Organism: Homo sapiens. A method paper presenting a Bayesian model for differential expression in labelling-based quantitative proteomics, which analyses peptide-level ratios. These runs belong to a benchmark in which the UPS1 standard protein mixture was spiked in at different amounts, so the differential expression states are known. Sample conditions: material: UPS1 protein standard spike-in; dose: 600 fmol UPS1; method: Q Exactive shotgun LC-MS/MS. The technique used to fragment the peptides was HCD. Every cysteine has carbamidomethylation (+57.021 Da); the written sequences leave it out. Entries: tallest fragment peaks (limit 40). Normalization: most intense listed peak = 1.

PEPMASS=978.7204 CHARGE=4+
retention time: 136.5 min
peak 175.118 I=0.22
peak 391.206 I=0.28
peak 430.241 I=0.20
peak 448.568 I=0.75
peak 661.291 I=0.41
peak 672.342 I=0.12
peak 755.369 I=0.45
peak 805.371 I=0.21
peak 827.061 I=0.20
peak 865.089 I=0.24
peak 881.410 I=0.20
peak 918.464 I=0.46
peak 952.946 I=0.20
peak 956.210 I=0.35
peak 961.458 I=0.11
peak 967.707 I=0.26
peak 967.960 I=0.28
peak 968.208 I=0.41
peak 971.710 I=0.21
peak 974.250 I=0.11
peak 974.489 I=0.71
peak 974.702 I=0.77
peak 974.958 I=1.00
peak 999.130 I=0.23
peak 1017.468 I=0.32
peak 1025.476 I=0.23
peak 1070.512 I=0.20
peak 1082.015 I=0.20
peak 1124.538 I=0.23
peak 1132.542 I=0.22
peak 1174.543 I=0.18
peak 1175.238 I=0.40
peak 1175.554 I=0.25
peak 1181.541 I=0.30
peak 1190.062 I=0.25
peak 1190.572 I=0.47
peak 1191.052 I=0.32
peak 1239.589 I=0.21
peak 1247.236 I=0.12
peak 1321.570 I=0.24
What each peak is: 175.118 y1 | 430.241 y4 | 672.342 y11^2 | 448.568 y11^3 | 961.458 y16^2 | 1025.476 y17^2 | 1082.015 y18^2 | 1132.542 y19^2 | 755.369 y19^3 | 1190.062 y20^2 | 1239.589 y21^2 | 1174.543 y31^3 | 391.206 b3 | 805.371 b7 | 918.464 b8 | 1321.570 b12 | 661.291 b12^2 | 952.946 y16-NH3^2 | 1181.541 y20-NH3^2 | 1190.572 y20^2+i
Assignment: AYRPSETLCGGELVDTLQFVCGDRGFYFSRPASR
Match confidence: high
Close rivals: none in contention
Theoretical neutral mass: 3910.8519 Da
Intensity explained: 46%
Protein match: Insulin-like growth factor 2 (IGF2, P01344)
Neutral mass: 3910.852 Da
Order not shown by the fragments: A1-R3, P4-T7, C9-E12, F19-D23, R24-R30, P31-S33